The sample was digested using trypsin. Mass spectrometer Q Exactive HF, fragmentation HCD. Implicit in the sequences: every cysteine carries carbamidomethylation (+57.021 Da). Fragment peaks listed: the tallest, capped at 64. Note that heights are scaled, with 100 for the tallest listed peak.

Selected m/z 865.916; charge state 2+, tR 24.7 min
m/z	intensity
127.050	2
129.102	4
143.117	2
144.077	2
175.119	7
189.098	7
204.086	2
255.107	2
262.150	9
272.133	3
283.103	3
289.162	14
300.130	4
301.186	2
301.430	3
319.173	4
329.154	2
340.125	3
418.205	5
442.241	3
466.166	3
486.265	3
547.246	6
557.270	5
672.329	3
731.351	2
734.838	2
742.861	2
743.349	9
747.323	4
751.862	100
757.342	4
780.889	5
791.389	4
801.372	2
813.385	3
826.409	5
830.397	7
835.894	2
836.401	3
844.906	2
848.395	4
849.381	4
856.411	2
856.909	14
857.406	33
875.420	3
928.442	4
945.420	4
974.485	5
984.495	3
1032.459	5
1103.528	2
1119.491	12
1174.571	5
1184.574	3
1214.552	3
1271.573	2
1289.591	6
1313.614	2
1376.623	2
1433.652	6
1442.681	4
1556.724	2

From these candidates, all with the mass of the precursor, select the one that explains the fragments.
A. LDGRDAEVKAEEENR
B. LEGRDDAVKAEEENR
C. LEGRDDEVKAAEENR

The answer is A.

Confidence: almost certain, 99%
Peak assignments:
| m/z | ion |
|---|---|
| 175.12 | y1 |
| 272.13 | y2-NH3 |
| 289.16 | y2 |
| 329.15 | int DGR |
| 418.21 | y3 |
| 442.24 | b4 |
| 547.25 | y4 |
| 557.27 | b5 |
| 742.86 | y13-H2O++ |
| 743.35 | y13-NH3++ |
| 747.32 | y6 |
| 751.86 | y13++ |
| 757.34 | b7 |
| 856.41 | b8 |
| 856.91 | prec-H2O++ |
| 857.41 | prec-NH3++ |
| 875.42 | y7 |
| 974.49 | y8 |
| 984.50 | b9 |
| 1103.53 | y9 |
| 1174.57 | y10 |
| 1184.57 | b11 |
| 1271.57 | y11-H2O |
| 1289.59 | y11 |
| 1313.61 | b12 |
| 1442.68 | b13 |
| 1556.72 | b14 |